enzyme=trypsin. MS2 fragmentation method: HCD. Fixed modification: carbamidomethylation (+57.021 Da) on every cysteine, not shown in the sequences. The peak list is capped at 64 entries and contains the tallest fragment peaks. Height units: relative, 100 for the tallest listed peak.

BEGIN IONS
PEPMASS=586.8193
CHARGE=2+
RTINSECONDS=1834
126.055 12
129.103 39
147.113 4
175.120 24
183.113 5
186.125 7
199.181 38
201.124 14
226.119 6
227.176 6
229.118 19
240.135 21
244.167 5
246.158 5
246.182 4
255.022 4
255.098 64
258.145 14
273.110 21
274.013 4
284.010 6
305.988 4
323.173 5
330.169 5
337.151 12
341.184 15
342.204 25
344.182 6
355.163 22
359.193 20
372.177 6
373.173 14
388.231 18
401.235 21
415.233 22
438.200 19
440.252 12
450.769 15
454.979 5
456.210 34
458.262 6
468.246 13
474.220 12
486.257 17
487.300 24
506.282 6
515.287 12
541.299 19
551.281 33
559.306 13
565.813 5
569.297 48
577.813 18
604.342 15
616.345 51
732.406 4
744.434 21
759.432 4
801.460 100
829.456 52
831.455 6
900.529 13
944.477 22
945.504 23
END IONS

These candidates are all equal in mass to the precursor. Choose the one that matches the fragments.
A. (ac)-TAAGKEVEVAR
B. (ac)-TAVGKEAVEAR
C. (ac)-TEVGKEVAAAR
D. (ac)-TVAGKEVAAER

C
Matched fragment ions of the b and y series: 3 for A, 3 for B, 13 for C and 2 for D.

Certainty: near certain, 99%
Matched peaks: 175.120 [y1 +R], 246.158 [y2 +A], 388.231 [y4 +AA], 487.300 [y5 +V], 616.345 [y6 +E], 744.434 [y7 +K], 801.460 [y8 +G], 401.235 [y8 2+], 900.529 [y9 +V], 450.769 [y9 2+], 515.287 [y10 2+ +E], 273.110 [b2 +(ac)-TE], 372.177 [b3 +V], 506.282 [y10-H2O 2+], 255.098 [b2-H2O], 344.182 [a3], 577.813 [parent-H2O 2+]